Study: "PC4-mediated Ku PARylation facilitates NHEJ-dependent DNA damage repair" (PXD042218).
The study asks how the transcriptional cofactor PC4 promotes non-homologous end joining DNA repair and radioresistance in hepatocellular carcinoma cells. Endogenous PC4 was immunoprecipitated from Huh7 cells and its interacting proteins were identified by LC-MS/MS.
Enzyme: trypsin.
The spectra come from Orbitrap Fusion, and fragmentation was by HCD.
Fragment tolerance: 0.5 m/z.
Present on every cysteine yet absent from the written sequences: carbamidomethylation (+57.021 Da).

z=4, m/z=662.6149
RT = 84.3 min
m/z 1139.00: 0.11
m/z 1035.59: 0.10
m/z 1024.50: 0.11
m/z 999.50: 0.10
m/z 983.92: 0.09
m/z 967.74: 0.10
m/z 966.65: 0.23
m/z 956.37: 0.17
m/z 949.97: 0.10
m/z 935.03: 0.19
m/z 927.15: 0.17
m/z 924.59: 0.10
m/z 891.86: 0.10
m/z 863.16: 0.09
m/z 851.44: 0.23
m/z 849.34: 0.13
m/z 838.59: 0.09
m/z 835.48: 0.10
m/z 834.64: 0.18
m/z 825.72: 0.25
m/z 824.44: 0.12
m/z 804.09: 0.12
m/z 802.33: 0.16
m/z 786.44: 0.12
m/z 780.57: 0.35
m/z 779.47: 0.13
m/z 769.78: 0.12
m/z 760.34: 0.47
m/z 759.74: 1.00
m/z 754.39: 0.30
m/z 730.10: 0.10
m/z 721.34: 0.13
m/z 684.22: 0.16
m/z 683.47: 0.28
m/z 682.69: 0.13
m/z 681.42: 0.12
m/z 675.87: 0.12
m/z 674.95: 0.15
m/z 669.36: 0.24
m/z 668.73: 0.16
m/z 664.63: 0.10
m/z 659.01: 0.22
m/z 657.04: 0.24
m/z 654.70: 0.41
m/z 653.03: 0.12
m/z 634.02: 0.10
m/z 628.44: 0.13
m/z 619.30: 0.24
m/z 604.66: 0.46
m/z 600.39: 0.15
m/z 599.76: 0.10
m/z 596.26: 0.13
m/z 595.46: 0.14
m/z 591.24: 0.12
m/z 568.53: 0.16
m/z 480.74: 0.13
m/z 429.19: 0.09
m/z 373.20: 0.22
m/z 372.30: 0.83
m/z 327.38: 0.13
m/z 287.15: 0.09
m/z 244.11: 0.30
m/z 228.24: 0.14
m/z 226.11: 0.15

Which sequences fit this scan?
ALRLNLVGEKLQWFQNHLDPQK
Chance of being right: 99%

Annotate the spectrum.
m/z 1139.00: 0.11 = b19(2+)
m/z 1035.59: 0.10 = n/a
m/z 1024.50: 0.11 = n/a
m/z 999.50: 0.10 = n/a
m/z 983.92: 0.09 = n/a
m/z 967.74: 0.10 = b9 isotope
m/z 966.65: 0.23 = b9
m/z 956.37: 0.17 = b16(2+)
m/z 949.97: 0.10 = n/a
m/z 935.03: 0.19 = n/a
m/z 927.15: 0.17 = n/a
m/z 924.59: 0.10 = n/a
m/z 891.86: 0.10 = n/a
m/z 863.16: 0.09 = n/a
m/z 851.44: 0.23 = y7
m/z 849.34: 0.13 = n/a
m/z 838.59: 0.09 = n/a
m/z 835.48: 0.10 = n/a
m/z 834.64: 0.18 = n/a
m/z 825.72: 0.25 = n/a
m/z 824.44: 0.12 = n/a
m/z 804.09: 0.12 = n/a
m/z 802.33: 0.16 = n/a
m/z 786.44: 0.12 = n/a
m/z 780.57: 0.35 = b7
m/z 779.47: 0.13 = n/a
m/z 769.78: 0.12 = n/a
m/z 760.34: 0.47 = n/a
m/z 759.74: 1.00 = b19(3+)
m/z 754.39: 0.30 = n/a
m/z 730.10: 0.10 = n/a
m/z 721.34: 0.13 = n/a
m/z 684.22: 0.16 = n/a
m/z 683.47: 0.28 = n/a
m/z 682.69: 0.13 = n/a
m/z 681.42: 0.12 = b6
m/z 675.87: 0.12 = n/a
m/z 674.95: 0.15 = n/a
m/z 669.36: 0.24 = n/a
m/z 668.73: 0.16 = b12(2+)
m/z 664.63: 0.10 = n/a
m/z 659.01: 0.22 = n/a
m/z 657.04: 0.24 = n/a
m/z 654.70: 0.41 = n/a
m/z 653.03: 0.12 = n/a
m/z 634.02: 0.10 = n/a
m/z 628.44: 0.13 = n/a
m/z 619.30: 0.24 = n/a
m/z 604.66: 0.46 = b11(2+) or y14(3+)
m/z 600.39: 0.15 = y5
m/z 599.76: 0.10 = n/a
m/z 596.26: 0.13 = n/a
m/z 595.46: 0.14 = b11-18(2+)
m/z 591.24: 0.12 = n/a
m/z 568.53: 0.16 = b5
m/z 480.74: 0.13 = n/a
m/z 429.19: 0.09 = n/a
m/z 373.20: 0.22 = y3 isotope
m/z 372.30: 0.83 = y3
m/z 327.38: 0.13 = n/a
m/z 287.15: 0.09 = n/a
m/z 244.11: 0.30 = n/a
m/z 228.24: 0.14 = n/a
m/z 226.11: 0.15 = n/a

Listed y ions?
y3, y5 and y7.

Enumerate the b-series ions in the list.
b5, b6, b7, b9, b12, b16 and b19.